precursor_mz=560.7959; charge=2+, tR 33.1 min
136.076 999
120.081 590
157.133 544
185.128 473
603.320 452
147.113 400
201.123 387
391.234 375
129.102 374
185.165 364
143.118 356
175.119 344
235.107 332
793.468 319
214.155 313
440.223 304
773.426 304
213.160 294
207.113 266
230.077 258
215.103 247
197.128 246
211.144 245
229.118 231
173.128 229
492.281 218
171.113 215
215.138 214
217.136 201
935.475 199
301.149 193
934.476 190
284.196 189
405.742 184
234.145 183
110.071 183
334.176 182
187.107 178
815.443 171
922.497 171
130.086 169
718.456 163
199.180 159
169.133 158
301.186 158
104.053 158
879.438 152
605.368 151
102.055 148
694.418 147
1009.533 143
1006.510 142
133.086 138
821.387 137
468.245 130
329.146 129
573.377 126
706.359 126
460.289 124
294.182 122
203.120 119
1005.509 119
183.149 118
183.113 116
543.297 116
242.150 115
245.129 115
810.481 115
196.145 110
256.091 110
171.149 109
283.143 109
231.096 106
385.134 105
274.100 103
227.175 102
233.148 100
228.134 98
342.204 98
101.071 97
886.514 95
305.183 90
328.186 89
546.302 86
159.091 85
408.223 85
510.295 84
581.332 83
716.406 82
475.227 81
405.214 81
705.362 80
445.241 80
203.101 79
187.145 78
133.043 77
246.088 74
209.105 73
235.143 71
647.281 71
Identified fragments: y1 +K = 147.113, y2 +F = 294.182, y3 +P = 391.234, y4 +T = 492.281, y5 +I = 605.368, y6 +I = 718.456, b3 +GDT = 274.100, y1-H2O = 129.102, y1-NH3 = 130.086, b3-H2O = 256.091, b4-H2O = 385.134, imm. E = 102.055, imm. F = 120.081
Rank 1: GDTEIITPFK [90%]
PTMs: none; Molecular formula: C51H81N11O17; Theoretical neutral mass: 1119.5812 Da; Mass error: -3.5 ppm; Bond coverage: 7 of 9; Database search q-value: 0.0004; Precursor neutral mass: 1119.577 Da

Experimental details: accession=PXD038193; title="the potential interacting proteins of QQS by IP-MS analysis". Organism(s): Arabidopsis thaliana. The protease here was trypsin. Fragment spectra were generated by HCD and measured on LTQ.